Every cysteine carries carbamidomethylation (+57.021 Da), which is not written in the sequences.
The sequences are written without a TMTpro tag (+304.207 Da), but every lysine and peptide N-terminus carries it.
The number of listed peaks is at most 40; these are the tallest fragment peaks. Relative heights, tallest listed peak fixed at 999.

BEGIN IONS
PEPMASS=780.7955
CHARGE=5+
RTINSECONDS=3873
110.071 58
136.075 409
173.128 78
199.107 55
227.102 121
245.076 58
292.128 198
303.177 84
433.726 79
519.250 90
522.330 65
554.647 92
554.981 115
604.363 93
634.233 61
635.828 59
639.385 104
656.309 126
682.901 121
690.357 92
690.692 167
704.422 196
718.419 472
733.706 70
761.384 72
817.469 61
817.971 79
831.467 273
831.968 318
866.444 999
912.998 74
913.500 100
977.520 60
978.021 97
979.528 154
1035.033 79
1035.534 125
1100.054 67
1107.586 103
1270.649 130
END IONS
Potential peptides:
* GIELAVRPHSAPEYEDETMTVYQIPIHSEQR (prob. 0.99)
Mods: only the fixed ones | Calculated mass: 3898.9484 Da | Matched intensity: 89% | Backbone bonds with an ion: 16 of 30 | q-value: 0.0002 | Residues whose order the peaks leave open: G1-E3, L4-R7, P8-H9, P12-E13, E17-V21, P25-I26, S28-E29, Q30-R31
Identified fragments: 303.177 -> y2, 519.250 -> y4, 656.309 -> y5, 866.444 -> y7, 433.726 -> y7++, 979.528 -> y8, 1107.586 -> y9, 1270.649 -> y10, 635.828 -> y10++, 604.363 -> b3, 522.330 -> b7++, 639.385 -> b9++, 682.901 -> b10++, 718.419 -> b11++, 831.467 -> b13++, 554.647 -> b13+++, 912.998 -> b14++, 977.520 -> b15++, 1035.033 -> b16++, 690.357 -> b16+++, 199.107 -> PE-CO internal, 227.102 -> PE internal, 245.076 -> ED internal, 292.128 -> YQ internal, 634.233 -> PEYED internal, 110.071 -> Imm-H, 136.075 -> Imm-Y, 554.981 -> b13+++ isotope, 690.692 -> b16+++ isotope, 831.968 -> b13++ isotope, 913.500 -> b14++ isotope, 978.021 -> b15++ isotope, 1035.534 -> b16++ isotope

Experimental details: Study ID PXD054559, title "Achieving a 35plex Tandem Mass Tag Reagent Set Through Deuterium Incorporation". Sampled organism(s): Homo sapiens. Sample details: material: cells. The peptides result from digestion with trypsin. Tandem mass spectra were obtained by HCD.